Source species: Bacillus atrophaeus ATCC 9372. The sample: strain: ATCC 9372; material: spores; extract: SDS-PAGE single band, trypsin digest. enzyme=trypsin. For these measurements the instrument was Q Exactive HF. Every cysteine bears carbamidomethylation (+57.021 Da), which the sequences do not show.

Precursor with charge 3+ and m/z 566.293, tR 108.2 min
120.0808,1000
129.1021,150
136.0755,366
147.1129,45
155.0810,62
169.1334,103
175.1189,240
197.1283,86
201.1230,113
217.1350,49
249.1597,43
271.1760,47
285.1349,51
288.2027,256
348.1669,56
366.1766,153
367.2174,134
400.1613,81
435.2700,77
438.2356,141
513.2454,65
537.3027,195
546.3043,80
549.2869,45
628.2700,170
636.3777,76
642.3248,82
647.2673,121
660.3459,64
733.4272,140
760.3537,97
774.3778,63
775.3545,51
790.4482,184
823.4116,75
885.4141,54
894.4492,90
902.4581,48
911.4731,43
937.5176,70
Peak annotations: 120.08 (F immonium); 537.30 (y5); 790.45 (y8); 129.10 (y1-H2O); 438.24 (y4); 733.43 (y7); 367.22 (y7²⁺); 647.27 (b5); 760.35 (b6); 197.13 (b2-CH4SO); 636.38 (y6); 937.52 (y9); 155.08 (GP internal); 147.11 (y1)
Proposed sequence: LM[Oxidation]QEEIFGPVVGFSK 99%
Modifications: oxidation on M2
Formula: C78H121N17O23S
Theoretical neutral mass: 1695.8542 Da
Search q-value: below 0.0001
Protein match: 1-pyrroline-5-carboxylate dehydrogenase (rocA, A0ABM5M4L2)
Order not fixed by the main ion series: L1-E5, G12-S14